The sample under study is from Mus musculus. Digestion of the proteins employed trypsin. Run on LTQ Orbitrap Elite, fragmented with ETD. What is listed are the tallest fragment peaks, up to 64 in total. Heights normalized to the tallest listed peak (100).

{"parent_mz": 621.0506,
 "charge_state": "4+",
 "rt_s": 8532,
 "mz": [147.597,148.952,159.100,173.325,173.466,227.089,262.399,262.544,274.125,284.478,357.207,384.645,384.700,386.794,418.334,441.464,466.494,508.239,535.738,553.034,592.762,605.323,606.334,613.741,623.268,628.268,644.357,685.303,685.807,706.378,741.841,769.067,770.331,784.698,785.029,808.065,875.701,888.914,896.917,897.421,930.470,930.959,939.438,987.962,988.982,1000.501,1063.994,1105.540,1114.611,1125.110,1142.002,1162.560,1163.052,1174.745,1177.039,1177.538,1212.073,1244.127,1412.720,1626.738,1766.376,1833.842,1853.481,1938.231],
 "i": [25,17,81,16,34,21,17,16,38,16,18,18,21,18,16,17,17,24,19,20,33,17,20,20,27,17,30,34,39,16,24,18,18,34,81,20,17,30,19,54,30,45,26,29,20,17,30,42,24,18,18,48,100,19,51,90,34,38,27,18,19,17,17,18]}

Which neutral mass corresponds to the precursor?
The value is 2480.173 Da, the product of (m/z − 1.00728) and 4.

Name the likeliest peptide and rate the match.
- IEPFTTFFLNANDGKFDHPDR (high, 99%)

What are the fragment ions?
[(159.100, "z1"), (274.125, "z2"), (357.207, "c3"), (508.239, "z4"), (535.738, "z9^2"), (592.762, "z10^2"), (605.323, "c5"), (623.268, "z5"), (685.303, "z12^2"), (685.807, "z12^2 13C"), (706.378, "c6"), (741.841, "z13^2"), (770.331, "z6"), (784.698, "z20^3"), (785.029, "z20^3 13C"), (888.914, "z15^2"), (930.470, "c16^2"), (939.438, "z16^2"), (1000.501, "c8"), (1162.560, "c20^2"), (1163.052, "c20^2 13C"), (1412.720, "c12")]

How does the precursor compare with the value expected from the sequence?
The computed m/z is 621.0513; the error is therefore -1.1 ppm.

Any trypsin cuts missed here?
1, C-terminal to K15.

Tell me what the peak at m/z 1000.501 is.
The peak at m/z 1000.501 is assigned to c8, which represents the first 8 residues (IEPFTTFF), charge 1+.